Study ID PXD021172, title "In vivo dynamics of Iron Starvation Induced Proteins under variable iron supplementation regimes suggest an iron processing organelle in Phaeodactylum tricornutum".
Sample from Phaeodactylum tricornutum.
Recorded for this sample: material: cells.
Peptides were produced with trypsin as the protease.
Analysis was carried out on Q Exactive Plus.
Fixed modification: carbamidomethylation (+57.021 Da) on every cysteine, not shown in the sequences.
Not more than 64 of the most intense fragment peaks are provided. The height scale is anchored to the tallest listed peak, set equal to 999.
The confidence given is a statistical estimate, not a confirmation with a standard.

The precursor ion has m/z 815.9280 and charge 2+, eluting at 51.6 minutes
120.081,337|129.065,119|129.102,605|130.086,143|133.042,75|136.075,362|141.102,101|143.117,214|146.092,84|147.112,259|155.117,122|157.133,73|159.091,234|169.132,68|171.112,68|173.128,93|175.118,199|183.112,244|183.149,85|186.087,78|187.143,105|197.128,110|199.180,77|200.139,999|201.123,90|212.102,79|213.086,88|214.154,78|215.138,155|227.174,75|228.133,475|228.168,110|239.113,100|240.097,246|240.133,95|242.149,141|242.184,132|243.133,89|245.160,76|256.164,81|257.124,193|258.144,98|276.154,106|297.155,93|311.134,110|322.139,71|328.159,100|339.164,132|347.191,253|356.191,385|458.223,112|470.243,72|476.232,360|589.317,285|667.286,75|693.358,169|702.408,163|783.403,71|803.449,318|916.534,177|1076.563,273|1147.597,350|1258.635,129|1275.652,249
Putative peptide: NLQQACLTLIEAEK, 0.99
PTMs: only the fixed ones; Formula: C69H119N19O24S; Precursor error: +1.1 ppm; Share of listed intensity explained: 63%; Backbone bonds with an ion: 11 of 13; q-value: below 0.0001; Measured neutral mass: 1629.841 Da
What each peak is: y1-H2O 129.102 | y1-NH3 130.086 | imm C(cam) 133.042 | y1 147.112 | int(LT-CO) 187.143 | int(LT-H2O) 197.128 | int(LI-CO) 199.180 | a2 200.139 | int(LQ-CO) 214.154 | int(LT) 215.138 | int(LI) 227.174 | b2 228.133 | int(LQ) 242.149 | int(IE) 243.133 | int(QQ) 257.124 | y2-H2O 258.144 | y2 276.154 | int(QQA) 328.159 | b3-NH3 339.164 | y3 347.191 | b3 356.191 | y4-H2O 458.223 | y4 476.232 | y5 589.317 | y12-H2O 2+ 693.358 | y7 803.449 | y8 916.534 | y9 1076.563 | y10 1147.597 | y11-NH3 1258.635 | y11 1275.652